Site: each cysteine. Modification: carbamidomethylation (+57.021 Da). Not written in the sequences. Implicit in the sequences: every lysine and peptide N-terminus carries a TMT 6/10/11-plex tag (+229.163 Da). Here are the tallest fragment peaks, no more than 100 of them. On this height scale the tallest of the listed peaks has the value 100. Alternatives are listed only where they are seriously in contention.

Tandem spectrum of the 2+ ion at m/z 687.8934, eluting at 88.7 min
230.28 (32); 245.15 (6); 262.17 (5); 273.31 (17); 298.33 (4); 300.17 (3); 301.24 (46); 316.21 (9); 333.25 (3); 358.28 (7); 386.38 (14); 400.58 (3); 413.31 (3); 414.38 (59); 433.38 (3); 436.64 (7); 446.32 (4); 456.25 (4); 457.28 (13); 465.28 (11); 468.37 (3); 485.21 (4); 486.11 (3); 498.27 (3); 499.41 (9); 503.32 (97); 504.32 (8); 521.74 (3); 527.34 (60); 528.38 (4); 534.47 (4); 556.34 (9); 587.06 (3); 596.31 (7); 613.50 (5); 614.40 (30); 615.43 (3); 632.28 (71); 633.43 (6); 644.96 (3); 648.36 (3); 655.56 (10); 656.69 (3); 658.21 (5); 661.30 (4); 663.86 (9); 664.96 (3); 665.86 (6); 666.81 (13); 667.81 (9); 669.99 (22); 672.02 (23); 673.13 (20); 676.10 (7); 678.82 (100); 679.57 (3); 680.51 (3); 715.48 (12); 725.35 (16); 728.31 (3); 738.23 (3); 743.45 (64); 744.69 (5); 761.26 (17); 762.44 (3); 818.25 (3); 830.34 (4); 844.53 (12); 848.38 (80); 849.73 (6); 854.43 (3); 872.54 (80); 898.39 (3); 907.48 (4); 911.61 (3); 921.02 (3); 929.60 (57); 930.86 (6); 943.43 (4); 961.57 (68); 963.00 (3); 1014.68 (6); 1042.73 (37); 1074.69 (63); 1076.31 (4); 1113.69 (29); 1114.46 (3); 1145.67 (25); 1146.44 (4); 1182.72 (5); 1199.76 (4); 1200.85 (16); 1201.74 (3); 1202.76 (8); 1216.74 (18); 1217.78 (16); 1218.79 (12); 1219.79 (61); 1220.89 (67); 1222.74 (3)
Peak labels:
262.17 → y2 +SR
333.25 → y3 +A
446.32 → y4 +L
503.32 → y5 +G
632.28 → y6 +E
761.26 → y7 +E
848.38 → y8 +S
961.57 → y9 +L
1074.69 → y10 +L
301.24 → b1 +A
414.38 → b2 +L
527.34 → b3 +L
614.40 → b4 +S
743.45 → b5 +E
872.54 → b6 +E
929.60 → b7 +G
1042.73 → b8 +L
1113.69 → b9 +A
1200.85 → b10 +S
245.15 → y2-NH3
316.21 → y3-NH3
830.34 → y8-H2O
943.43 → y9-H2O
596.31 → b4-H2O
725.35 → b5-H2O
854.43 → b6-H2O
911.61 → b7-H2O
1182.72 → b10-H2O
273.31 → a1
386.38 → a2
499.41 → a3
715.48 → a5
844.53 → a6
678.82 → p-H2O²⁺
504.32 → y5 iso1
528.38 → b3 iso1
633.43 → y6 iso1
762.44 → y7 iso1
1201.74 → b10 iso1
Peptide: ALLSEEGLASR (confidence 99%)
Mods: only the fixed ones | Formula: C56[13C]4H104N15[15N]O20 | Precursor mass error: +0.4 ppm | Matched intensity: 68% | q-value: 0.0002 | Neutral mass: 1373.772 Da

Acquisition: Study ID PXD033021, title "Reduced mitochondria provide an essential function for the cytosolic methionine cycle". Sampled organism(s): Paratrimastix pyriformis. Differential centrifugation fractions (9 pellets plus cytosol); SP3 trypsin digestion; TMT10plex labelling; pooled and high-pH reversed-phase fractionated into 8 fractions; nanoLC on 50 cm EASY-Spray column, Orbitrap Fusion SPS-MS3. Conditions of this sample: material: cells; tmt channels: differential centrifugation subcellular fractions (LOPIT). The sample was digested using trypsin. Setup: Orbitrap Fusion, CID. Fragment masses are of low resolution, good to about 0.5 m/z.